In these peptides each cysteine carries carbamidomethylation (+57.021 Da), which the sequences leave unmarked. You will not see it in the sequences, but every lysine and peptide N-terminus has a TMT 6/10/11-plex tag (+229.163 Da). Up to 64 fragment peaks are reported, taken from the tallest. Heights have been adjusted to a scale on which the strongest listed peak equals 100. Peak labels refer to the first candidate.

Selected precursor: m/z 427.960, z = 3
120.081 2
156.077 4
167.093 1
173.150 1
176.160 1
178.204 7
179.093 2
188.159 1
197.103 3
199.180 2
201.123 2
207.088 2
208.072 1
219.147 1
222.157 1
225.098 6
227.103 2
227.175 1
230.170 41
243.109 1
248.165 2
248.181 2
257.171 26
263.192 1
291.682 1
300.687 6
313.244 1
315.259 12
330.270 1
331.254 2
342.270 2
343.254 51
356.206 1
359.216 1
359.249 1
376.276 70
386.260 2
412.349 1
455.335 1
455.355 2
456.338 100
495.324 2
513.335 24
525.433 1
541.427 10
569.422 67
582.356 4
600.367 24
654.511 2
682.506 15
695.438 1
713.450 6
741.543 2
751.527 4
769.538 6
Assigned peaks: [(376.28, "y1+ +K"), (513.34, "y2+ +H"), (257.17, "y2++"), (600.37, "y3+ +S"), (300.69, "y3++"), (713.45, "y4+ +L"), (343.25, "b1+ +L"), (456.34, "b2+ +L"), (569.42, "b3+ +L"), (682.51, "b4+ +L"), (769.54, "b5+ +S"), (359.25, "y1-NH3+"), (495.32, "y2-H2O+"), (582.36, "y3-H2O+"), (291.68, "y3-H2O++"), (695.44, "y4-H2O+"), (751.53, "b5-H2O+"), (315.26, "a1+"), (541.43, "a3+"), (654.51, "a4+"), (741.54, "a5+"), (197.10, "int SH-CO"), (199.18, "int LL-CO"), (201.12, "int LS"), (207.09, "int SH-H2O"), (225.10, "int SH"), (227.18, "int LL"), (230.17, "cleaved tag")]
Peptide: LLLLSHK - confident
Mods: only the fixed ones; Monoisotopic mass: 1280.8586 Da; Explained intensity: 91%; Cleavages seen: 6 of 6; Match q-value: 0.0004; Protein: TLC domain-containing protein 2 (Tlcd2, Q8VC26); Position in protein: 149-155

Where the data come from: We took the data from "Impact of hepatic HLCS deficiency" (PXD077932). Organism: Mus musculus. Experimental condition: run type: fraction series; material: liver; genotype: Hlcs floxed; time: 24 h fasted; tmt mix: eGFP-injected control and iCre-injected Hlcs liver knockout; fraction: 23. Digestion was done with trypsin. MS instrument: Orbitrap Fusion Lumos | fragmentation: HCD.